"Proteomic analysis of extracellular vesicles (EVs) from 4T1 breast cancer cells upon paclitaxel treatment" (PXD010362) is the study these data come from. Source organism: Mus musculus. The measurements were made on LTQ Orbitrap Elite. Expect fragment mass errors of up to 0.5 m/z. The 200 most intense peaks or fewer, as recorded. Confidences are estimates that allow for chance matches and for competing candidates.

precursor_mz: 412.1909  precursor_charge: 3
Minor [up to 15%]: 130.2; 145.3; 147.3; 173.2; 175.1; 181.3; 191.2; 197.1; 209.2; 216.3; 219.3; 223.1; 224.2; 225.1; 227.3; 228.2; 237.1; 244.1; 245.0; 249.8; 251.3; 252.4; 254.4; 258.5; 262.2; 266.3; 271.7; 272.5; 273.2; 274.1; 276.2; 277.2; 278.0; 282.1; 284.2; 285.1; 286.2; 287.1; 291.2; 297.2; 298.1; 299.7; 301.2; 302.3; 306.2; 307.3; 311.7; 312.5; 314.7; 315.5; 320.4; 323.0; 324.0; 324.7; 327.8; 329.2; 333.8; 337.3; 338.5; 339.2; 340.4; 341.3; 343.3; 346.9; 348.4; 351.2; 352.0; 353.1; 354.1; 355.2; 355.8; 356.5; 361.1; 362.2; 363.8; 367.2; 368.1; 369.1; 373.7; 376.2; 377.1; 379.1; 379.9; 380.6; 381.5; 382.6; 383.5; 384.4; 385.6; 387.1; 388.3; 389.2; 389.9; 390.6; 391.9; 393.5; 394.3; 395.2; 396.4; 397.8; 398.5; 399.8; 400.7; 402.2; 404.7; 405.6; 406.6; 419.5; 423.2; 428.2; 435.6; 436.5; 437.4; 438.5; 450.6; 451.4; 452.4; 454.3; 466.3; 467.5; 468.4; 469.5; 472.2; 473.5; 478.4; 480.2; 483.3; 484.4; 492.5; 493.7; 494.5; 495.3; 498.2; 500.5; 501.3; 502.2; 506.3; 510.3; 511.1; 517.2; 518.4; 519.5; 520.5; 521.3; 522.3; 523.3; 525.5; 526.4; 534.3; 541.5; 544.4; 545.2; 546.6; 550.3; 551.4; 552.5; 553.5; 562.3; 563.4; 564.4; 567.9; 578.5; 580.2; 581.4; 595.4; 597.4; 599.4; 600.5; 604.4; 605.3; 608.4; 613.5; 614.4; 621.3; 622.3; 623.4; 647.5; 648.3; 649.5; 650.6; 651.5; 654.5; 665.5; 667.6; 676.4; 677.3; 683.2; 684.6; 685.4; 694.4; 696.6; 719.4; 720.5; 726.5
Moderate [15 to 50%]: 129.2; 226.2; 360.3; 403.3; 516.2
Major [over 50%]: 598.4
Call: QEKET[+79.9663]LNHR
Probability: 0.98
Modified residues: phosphorylation on T5; Formula: C47H80N17O20P; Precursor mass error: +0.4 ppm; Explained intensity: 29%; From protein: Unconventional myosin-Va (Myo5a, Q99104); Species: Mus musculus; Measured neutral mass: 1233.551 Da
Fragment ions: 175.1 is y1 | 299.7 is b5-H3PO4++ | 311.7 is y5-H3PO4++ | 598.4 is b5-H3PO4 | 599.4 is b5-H3PO4 isotope | 622.3 is y5-H3PO4 | 623.4 is y5-H3PO4 isotope